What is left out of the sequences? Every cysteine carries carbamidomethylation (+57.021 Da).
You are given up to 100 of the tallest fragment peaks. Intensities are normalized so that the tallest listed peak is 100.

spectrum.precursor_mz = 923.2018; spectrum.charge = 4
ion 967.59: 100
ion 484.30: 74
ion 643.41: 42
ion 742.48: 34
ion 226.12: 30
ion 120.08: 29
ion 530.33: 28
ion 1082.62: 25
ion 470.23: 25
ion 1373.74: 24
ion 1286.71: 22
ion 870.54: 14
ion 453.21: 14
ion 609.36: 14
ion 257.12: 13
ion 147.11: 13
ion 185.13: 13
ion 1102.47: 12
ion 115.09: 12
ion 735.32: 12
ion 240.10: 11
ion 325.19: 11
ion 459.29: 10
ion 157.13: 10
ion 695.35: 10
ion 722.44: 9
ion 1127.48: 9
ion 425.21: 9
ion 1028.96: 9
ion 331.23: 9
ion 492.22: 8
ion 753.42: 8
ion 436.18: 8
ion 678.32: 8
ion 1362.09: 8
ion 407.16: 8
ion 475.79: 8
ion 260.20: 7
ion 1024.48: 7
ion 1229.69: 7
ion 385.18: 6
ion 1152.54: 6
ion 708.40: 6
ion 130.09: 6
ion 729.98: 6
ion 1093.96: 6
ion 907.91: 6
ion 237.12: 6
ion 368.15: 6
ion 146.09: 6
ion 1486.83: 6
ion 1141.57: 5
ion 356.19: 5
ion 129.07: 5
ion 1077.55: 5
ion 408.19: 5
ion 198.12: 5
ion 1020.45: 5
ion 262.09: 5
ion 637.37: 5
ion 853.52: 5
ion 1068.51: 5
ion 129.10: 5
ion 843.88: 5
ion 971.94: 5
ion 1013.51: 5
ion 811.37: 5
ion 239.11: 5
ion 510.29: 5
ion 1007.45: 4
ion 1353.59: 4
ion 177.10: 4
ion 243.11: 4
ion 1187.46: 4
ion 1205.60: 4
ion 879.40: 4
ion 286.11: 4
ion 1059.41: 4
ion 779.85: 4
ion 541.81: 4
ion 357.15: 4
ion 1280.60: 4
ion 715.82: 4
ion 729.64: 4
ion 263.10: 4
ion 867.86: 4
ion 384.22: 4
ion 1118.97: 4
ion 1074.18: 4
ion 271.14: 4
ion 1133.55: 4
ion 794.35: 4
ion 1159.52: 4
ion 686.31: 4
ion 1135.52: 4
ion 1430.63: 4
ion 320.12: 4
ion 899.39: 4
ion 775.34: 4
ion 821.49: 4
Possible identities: unknown

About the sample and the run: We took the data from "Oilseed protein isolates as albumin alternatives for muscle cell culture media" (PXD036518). The sample: organism: Brassica napus; material: rapeseed protein isolate; extract: alkaline extraction, acid precipitation, soluble at pH 7.2, ultrafiltration 3 kDa. Digestion was done with trypsin. How were the spectra acquired? On Orbitrap Exploris 480, using HCD.